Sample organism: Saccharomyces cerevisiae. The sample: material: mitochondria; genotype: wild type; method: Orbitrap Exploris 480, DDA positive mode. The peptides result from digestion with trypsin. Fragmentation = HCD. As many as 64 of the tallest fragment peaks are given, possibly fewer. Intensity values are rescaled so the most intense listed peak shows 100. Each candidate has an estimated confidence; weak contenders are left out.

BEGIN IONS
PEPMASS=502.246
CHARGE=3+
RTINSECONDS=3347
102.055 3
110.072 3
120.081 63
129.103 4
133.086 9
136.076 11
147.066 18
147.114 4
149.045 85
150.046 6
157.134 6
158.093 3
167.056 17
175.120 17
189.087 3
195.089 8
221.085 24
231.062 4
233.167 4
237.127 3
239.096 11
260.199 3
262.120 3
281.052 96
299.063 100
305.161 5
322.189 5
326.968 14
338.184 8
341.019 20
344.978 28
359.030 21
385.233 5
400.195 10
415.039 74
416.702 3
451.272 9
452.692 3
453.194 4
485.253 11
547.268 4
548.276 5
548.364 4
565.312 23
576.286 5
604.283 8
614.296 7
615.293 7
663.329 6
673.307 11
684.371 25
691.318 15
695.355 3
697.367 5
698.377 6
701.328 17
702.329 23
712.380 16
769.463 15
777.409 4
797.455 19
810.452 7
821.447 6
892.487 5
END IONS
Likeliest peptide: RNEFGSLSEYFR (99%)
Modifications: none
Explained intensity: 19%
Cleavages seen: 9 of 11
Precursor neutral mass: 1503.716 Da
Order not fixed by the main ion series: R1-E3
Peak identities: y1 at 175.120, y2 at 322.189, y3 at 485.253, y4 at 614.296, y5 at 701.328, b3 at 400.195, b4 at 547.268, b5 at 604.283, b6 at 691.318, y1-17 at 158.093, y2-17 at 305.161, b6-18 at 673.307, immonium E at 102.055, immonium F at 120.081, immonium Y at 136.076